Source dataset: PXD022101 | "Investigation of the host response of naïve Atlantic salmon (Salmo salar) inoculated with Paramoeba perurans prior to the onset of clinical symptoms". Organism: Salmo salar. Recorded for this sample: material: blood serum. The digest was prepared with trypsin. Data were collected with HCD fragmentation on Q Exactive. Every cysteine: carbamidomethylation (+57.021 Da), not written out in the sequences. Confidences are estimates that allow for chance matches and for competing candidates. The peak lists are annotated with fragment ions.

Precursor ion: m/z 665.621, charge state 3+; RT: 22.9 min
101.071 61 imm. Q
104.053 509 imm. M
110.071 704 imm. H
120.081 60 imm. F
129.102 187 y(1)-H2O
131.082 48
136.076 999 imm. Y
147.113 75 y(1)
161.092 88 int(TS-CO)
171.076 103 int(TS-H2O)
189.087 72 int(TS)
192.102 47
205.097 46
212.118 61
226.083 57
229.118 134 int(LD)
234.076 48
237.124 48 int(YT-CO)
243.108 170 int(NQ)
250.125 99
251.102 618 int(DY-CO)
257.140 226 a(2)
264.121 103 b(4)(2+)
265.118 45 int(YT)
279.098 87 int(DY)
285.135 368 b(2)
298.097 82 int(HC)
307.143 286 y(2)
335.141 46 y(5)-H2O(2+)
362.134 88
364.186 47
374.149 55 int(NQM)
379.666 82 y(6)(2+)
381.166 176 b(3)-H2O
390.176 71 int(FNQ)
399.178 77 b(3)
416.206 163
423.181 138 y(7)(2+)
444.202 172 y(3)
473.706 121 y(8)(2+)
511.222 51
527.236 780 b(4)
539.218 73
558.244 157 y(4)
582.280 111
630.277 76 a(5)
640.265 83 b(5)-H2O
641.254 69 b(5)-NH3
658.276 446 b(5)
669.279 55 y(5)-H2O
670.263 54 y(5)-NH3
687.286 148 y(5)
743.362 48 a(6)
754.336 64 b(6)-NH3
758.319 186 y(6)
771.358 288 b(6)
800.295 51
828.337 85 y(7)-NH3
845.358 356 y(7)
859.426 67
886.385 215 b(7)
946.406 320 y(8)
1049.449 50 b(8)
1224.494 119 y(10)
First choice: HFNQMLDYTSAENHCK - 99%
PTMs: only the fixed ones | Theoretical neutral mass: 1993.8411 Da | Intensity explained: 90% | Backbone bonds with an ion: 14 of 15